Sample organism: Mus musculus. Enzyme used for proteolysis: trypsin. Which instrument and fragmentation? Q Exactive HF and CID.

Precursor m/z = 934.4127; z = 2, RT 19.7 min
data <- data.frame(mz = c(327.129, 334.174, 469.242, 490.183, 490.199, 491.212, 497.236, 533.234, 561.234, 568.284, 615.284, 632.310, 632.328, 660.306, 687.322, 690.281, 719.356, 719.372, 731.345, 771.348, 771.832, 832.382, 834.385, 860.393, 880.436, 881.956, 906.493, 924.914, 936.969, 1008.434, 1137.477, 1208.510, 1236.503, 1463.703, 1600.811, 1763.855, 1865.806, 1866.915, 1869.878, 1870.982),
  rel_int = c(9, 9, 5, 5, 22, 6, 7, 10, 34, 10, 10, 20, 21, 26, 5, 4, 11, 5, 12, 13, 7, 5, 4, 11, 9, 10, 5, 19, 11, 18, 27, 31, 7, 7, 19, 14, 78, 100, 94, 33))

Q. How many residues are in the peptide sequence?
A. Peptide length = 16 residues.

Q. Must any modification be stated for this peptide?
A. Reportable modification: yes; propionamide on C8.

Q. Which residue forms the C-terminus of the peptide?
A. K, lysine.

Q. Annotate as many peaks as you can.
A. y6 = 632.328 | y7 +S = 719.356 | y8 +D = 834.385 | y9 +C[Propionamide] = 1008.434 | y10 +E = 1137.477 | y11 +A = 1208.510 | y14 2+ +YAV = 771.348 | b2 +YY = 327.129 | b3 +Y = 490.199 | b4 +A = 561.234 | b5 +V = 660.306 | b6 +A = 731.345 | b7 +E = 860.393 | b10 +C[Propionamide]DS = 1236.503 | a5 = 632.310

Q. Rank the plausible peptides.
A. YYYAVAEC[Propionamide]DSPETASK
Match confidence: 90%